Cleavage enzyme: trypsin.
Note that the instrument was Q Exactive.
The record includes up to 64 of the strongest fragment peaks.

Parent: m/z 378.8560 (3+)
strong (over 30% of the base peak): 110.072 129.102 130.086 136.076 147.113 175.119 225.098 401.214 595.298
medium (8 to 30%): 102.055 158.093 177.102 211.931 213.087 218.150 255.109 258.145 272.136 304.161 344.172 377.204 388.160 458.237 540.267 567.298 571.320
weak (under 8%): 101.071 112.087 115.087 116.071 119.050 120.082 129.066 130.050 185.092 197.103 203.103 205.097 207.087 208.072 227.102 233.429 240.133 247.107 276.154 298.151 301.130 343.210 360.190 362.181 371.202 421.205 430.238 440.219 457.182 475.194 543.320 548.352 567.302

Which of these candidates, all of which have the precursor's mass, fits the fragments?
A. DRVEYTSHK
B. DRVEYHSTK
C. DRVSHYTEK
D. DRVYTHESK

Option: C; peptide: DRVSHYTEK.

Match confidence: near certain
Peaks accounted for: [(147.113, "y1"), (276.154, "y2"), (377.204, "y3"), (540.267, "y4"), (272.136, "b2"), (371.202, "b3"), (458.237, "b4"), (595.298, "b5"), (298.151, "b5^2"), (129.102, "y1-H2O"), (130.086, "y1-NH3"), (258.145, "y2-H2O"), (255.109, "b2-NH3"), (177.102, "b3-H2O^2"), (440.219, "b4-H2O"), (421.205, "b7-H2O^2"), (343.210, "a3"), (430.238, "a4"), (567.302, "a5"), (197.103, "int SH-CO"), (207.087, "int SH-H2O"), (225.098, "int SH"), (301.130, "int HY"), (388.160, "int SHY"), (102.055, "E immonium"), (110.072, "H immonium"), (112.087, "R-NH3 immonium"), (136.076, "Y immonium")]